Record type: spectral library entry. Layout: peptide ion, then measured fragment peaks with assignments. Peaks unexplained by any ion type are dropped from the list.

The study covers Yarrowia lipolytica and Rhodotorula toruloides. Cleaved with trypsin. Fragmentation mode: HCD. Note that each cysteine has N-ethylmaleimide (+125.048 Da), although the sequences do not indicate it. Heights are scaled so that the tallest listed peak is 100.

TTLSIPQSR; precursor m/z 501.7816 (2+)
• 173.128; 3 internal LS-CO
• 175.106; 15 a2
• 185.091; 13 b2-H2O
• 187.143; 5 internal TL-CO
• 197.127; 2 internal TL-H2O
• 201.123; 3 internal LS
• 203.101; 24 b2
• 215.137; 3 internal TL
• 244.134; 4 y4^2
• 262.152; 3 y2
• 298.175; 16 b3-H2O
• 385.208; 20 b4-H2O
• 403.217; 5 b4
• 470.234; 4 y4-NH3
• 487.262; 100 y4
• 498.296; 2 b5-H2O
• 600.347; 19 y5
• 687.379; 66 y6
• 800.462; 59 y7
ID confidence: 99%

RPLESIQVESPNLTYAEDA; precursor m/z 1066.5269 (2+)
• 201.087; 13 internal AE
• 235.108; 16 internal YA
• 265.119; 11 internal TY
• 316.116; 13 y3-H2O
• 568.223; 13 y5
• 696.412; 22 b6
• 732.402; 20 b13^2
• 773.919; 40 b14-H2O^2
• 774.411; 11 b14-NH3^2
• 782.923; 36 b14^2
• 824.459; 20 b7
• 855.445; 30 b15-H2O^2
• 899.978; 24 b16^2
• 923.536; 29 b8
• 993.453; 30 y9
• 1052.579; 83 b9
• 1121.606; 13 b10-H2O
• 1139.610; 100 b10
• 1350.707; 27 b12
• 1463.788; 53 b13
• 1546.820; 12 b14-H2O
• 1564.825; 37 b14
ID confidence: 99%